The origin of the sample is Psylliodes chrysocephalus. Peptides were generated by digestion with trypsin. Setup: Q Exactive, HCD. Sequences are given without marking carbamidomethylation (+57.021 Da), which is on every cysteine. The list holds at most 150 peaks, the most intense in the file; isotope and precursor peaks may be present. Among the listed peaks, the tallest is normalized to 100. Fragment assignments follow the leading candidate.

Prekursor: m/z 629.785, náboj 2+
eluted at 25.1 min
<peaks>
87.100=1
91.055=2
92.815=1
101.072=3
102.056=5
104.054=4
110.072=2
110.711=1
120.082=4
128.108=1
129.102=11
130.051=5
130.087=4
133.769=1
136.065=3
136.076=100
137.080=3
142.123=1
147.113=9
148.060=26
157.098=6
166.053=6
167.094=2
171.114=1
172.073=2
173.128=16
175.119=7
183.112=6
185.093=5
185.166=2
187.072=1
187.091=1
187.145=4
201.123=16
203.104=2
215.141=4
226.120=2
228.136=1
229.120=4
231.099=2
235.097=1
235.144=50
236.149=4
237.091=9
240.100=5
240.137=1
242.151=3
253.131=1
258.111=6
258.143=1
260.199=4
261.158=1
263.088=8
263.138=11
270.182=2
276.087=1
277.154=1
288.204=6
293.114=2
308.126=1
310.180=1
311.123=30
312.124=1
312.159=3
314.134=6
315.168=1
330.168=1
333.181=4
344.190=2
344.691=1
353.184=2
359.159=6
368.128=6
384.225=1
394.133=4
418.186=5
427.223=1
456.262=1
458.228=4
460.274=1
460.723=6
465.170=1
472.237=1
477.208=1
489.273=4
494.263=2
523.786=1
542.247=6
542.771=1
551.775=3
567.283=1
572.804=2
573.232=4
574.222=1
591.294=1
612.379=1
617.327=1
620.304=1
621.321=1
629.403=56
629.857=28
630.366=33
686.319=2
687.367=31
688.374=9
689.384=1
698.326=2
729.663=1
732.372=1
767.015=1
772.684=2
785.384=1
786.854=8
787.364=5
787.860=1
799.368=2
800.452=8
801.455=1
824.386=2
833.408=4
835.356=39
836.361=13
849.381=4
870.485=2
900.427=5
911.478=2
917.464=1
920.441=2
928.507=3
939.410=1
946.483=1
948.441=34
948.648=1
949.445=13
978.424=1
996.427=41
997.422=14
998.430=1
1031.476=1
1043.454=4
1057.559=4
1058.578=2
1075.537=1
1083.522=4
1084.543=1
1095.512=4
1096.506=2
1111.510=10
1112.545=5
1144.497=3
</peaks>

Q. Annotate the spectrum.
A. 148.060 y1, 311.123 y2, 824.386 y6, 939.410 y7, 996.427 y8, 1095.512 y9, 263.138 b2, 591.294 b5, 835.356 b7, 418.186 b7++, 948.441 b8, 1111.510 b9, 130.051 y1-H2O, 293.114 y2-H2O, 978.424 y8-H2O, 235.144 a2, 920.441 a8, 129.102 VG-CO internal, 157.098 VG internal, 201.123 DI-CO internal, 229.120 DI internal, 277.154 IY internal, 102.056 immonium E, 136.076 immonium Y, 137.080 immonium Y M+1, 236.149 a2 M+1, 312.124 y2 M+1, 836.361 b7 M+1, 949.445 b8 M+1, 997.422 y8 M+1, 998.430 y8 M+2, 1096.506 y9 M+1

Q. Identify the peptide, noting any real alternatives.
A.
1. YVGDREDIYE - 0.99